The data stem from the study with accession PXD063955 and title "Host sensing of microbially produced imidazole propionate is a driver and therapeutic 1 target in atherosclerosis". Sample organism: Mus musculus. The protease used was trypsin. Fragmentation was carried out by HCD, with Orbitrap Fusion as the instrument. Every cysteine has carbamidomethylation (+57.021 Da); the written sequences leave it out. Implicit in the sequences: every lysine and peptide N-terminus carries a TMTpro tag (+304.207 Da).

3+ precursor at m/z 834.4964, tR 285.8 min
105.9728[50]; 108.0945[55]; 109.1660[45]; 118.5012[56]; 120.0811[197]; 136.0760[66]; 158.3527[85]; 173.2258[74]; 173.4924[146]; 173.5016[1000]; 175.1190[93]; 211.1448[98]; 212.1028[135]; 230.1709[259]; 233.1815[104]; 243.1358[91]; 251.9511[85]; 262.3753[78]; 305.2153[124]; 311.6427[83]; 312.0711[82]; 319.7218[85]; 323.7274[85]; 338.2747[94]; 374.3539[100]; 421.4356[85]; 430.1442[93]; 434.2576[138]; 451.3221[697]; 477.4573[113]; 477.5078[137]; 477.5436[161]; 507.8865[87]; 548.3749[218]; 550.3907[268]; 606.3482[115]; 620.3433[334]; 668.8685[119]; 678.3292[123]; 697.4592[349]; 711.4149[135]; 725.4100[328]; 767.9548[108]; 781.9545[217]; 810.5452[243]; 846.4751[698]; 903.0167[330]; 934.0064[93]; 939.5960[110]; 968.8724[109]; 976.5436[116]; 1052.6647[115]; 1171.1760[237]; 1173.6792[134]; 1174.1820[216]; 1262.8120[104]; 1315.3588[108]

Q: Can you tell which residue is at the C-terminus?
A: Lysine, written K.

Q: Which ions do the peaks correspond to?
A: y(1) (451.3221); y(2) (550.3907); y(3) (697.4592); y(4) (810.5452); y(5) (939.5960); y(6) (1052.6647); y(8) (1262.8120); b(1) (434.2576); b(3) (678.3292); b(5)++ (620.3433); b(6)++ (668.8685); b(7)++ (725.4100); b(8)++ (781.9545); b(9)++ (846.4751); b(10)++ (903.0167); b(11)++ (976.5436); PL internal (211.1448); IE internal (243.1358); immonium F (120.0811); intact tag (305.2153)

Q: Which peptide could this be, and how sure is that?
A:
* EEDKEPLIELFVK - 99%

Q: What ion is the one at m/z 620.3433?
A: mz=620.3433; ion=b(5)++; description=the first 5 residues (EEDKE), charge 2+